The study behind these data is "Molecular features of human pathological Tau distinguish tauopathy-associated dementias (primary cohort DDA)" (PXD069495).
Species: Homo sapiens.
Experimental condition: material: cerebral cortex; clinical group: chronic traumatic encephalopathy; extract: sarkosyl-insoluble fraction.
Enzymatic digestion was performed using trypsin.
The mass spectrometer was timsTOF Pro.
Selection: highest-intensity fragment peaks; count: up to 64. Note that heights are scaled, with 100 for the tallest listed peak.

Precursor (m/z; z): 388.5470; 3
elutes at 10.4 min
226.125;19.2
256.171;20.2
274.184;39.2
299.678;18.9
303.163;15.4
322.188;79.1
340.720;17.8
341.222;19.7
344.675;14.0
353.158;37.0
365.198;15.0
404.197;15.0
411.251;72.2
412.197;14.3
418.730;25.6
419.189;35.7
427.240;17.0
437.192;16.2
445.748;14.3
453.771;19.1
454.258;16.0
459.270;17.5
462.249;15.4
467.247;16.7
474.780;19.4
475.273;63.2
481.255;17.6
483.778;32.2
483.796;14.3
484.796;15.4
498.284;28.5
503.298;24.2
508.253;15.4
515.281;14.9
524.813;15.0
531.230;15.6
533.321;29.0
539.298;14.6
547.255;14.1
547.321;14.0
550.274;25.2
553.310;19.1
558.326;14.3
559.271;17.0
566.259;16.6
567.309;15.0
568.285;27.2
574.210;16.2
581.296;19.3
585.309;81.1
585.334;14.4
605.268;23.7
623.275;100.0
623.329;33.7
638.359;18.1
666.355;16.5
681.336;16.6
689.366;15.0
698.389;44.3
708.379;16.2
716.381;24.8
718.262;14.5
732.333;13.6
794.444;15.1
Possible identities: {"THNLLSSHVR": "95%"}
Mods: none | Calculated mass: 1162.6207 Da | Intensity explained: 27% | Cleavages seen: 6 of 9 | Organism: Homo sapiens | Measured neutral mass: 1162.619 Da
Fragment ions: y2 (274.18) | y3 (411.25) | y4 (498.28) | y5 (585.31) | y6 (698.39) | b3 (353.16) | b6 (666.36) | y4-NH3 (481.26) | y5-H2O (567.31) | y5-NH3 (568.29) | y7-NH3 (794.44) | y8-H2O++ (454.26) | a6 (638.36)